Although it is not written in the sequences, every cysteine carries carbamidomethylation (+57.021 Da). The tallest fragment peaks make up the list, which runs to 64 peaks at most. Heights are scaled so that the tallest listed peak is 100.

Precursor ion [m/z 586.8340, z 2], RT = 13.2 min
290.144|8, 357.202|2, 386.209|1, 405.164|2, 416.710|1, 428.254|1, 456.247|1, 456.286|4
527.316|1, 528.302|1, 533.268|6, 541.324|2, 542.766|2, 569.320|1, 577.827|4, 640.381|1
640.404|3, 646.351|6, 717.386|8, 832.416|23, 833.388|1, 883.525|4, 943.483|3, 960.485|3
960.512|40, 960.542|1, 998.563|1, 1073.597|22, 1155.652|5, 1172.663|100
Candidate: VLKDALKDDR
Assignment confidence: confident
Next best: none
PTMs: none; Formula: C50H89N15O17; Intensity explained: 91%; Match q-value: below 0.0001; Protein: Ribonuclease E (rne, A0A0H3CAR6); Neutral mass: 1171.653 Da
Assigned peaks: 290.144 is y2 | 416.710 is y7++ | 456.286 is b4 | 527.316 is b5 | 528.302 is y9-H2O++ | 533.268 is y4 | 577.827 is p-H2O++ | 640.404 is b6 | 646.351 is y5 | 717.386 is y6 | 832.416 is y7 | 883.525 is b8 | 943.483 is y8-NH3 | 960.512 is y8 | 998.563 is b9 | 1073.597 is y9 | 1172.663 is p

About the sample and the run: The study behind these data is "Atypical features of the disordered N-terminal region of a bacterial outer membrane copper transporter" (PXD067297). The sample was obtained from Caulobacter vibrioides NA1000. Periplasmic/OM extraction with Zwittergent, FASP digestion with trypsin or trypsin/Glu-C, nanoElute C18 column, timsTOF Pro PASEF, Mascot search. Sample details: strain: NA1000; medium: PYE. The digestion used trypsin. The instrument in this experiment was timsTOF Pro.